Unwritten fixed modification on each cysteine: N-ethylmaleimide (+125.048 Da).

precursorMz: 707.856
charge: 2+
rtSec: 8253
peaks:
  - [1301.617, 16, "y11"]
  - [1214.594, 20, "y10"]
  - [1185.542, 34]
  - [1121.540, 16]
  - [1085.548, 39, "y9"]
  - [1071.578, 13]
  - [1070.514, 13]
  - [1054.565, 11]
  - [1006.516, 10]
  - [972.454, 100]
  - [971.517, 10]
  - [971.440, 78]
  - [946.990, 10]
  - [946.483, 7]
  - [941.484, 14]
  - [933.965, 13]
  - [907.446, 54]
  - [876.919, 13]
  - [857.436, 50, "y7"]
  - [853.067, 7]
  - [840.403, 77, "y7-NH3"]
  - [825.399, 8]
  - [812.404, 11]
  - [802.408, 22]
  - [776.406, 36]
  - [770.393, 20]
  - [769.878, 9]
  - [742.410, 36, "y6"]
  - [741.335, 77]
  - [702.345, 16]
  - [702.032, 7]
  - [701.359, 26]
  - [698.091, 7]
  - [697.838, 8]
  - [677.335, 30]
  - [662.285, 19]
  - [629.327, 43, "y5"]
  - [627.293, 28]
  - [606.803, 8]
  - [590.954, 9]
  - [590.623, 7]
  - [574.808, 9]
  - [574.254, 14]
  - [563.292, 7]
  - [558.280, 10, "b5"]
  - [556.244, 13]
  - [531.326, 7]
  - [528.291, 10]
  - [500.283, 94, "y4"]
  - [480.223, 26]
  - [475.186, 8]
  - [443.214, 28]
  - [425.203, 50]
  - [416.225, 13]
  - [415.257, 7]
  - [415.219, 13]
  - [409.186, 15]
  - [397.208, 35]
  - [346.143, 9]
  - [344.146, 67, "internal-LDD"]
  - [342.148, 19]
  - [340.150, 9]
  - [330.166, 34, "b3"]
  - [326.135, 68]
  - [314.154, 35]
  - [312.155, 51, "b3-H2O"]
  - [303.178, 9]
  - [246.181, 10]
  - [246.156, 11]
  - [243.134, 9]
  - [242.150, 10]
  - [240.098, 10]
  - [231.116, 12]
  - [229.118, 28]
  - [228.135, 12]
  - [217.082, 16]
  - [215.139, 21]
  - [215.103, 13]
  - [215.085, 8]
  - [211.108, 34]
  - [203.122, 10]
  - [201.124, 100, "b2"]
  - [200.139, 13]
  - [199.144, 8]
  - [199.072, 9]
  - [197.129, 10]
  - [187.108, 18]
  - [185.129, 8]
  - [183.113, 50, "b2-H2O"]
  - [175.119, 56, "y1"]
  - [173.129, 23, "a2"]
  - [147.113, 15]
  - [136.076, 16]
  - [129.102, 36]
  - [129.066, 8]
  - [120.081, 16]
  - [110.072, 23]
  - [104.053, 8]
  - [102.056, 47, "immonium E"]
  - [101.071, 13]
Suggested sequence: LSELDDLEPIDR
Match confidence: firm
Other contenders: none close
Molecular formula: C60H99N15O24
Theoretical neutral mass: 1413.6987 Da
Explained intensity: 34%
Species: Drosophila melanogaster
Measured neutral mass: 1413.697 Da

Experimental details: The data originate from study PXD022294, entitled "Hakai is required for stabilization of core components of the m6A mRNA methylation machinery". Organism of origin: Drosophila melanogaster. Recorded for this sample: strain: S2R+; material: cells; genotype: control knockdown (lacZ dsRNA). The protease used was trypsin. Instrument = Q Exactive Plus; fragmentation = HCD.